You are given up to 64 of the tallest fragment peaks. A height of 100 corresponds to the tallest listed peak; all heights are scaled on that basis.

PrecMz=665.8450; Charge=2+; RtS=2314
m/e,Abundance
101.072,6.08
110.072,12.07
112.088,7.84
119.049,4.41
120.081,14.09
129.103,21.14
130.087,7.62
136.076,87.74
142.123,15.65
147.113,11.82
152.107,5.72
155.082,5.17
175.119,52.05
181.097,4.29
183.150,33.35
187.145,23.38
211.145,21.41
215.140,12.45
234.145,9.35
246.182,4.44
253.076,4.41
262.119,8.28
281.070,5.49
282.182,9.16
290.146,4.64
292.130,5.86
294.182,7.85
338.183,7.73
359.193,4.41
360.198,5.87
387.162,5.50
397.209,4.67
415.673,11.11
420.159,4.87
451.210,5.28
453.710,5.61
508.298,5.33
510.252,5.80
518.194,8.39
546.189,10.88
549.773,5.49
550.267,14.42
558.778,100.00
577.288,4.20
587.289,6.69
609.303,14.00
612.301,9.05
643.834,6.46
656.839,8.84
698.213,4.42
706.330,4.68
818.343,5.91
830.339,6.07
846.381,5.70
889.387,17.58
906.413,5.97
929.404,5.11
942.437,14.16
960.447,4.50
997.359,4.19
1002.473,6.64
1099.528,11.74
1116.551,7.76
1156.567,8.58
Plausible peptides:
1. LTPLAEEMRDR, 99%
Chemical formula: C55H95N17O19S; Theoretical neutral mass: 1329.6711 Da; Matched intensity: 52%; Bonds covered: 8 of 10; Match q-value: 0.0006; Organism: Equus caballus; Stretches of unproven order: A5-E6, M8-R9
Peak annotations:
m/z 112.088: imm. R-NH3
m/z 175.119: y1
m/z 183.150: PL-CO internal
m/z 187.145: a2
m/z 211.145: PL internal
m/z 215.140: b2
m/z 282.182: PLA internal
m/z 290.146: y2
m/z 294.182: b3-H2O
m/z 453.710: y7++
m/z 510.252: y8++
m/z 549.773: y9-H2O++
m/z 550.267: y9-NH3++
m/z 558.778: y9++
m/z 577.288: y4
m/z 609.303: y10++
m/z 656.839: precursor-H2O++
m/z 706.330: y5
m/z 818.343: y6-NH3
m/z 889.387: y7-NH3
m/z 906.413: y7
m/z 1002.473: y8-NH3
m/z 1099.528: y9-NH3
m/z 1116.551: y9
m/z 1156.567: b10

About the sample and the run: Taxonomy: Equus caballus. Experimental condition: material: synovial fluid; extract: ProteoMiner depleted. Enzyme used for proteolysis: trypsin. MS used: Q Exactive.